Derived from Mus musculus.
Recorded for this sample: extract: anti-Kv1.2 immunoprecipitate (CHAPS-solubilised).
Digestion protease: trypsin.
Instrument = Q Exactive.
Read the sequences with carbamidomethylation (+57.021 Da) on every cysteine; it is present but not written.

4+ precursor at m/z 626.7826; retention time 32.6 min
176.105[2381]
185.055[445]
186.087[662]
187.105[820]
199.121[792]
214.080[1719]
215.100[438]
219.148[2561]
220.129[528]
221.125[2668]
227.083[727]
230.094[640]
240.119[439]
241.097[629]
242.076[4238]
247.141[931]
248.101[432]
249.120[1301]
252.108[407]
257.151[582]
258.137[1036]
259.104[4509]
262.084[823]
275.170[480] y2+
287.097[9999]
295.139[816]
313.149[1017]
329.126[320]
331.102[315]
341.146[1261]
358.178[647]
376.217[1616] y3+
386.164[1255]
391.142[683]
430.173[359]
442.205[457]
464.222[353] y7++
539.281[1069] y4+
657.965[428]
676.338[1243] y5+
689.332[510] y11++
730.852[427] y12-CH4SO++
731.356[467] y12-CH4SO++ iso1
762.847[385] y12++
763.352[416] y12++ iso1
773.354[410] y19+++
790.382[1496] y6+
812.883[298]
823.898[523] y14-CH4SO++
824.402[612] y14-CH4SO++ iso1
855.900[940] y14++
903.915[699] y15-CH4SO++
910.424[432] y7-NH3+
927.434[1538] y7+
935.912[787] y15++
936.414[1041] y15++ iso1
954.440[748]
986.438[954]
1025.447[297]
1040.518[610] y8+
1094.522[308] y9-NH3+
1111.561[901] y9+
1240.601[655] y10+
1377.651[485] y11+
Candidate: EGNVFSCSVM[+15.9949]HEALHNHYTQK
Reliability: 99%
Lower-ranked matches: none
PTMs: oxidation on M10
Monoisotopic mass: 2503.1009 Da
Share of listed intensity explained: 27%
Bond coverage: 14 of 20
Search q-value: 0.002
Stretches of unproven order: E1-G2, N3-S6, S8-V9, Q20-K21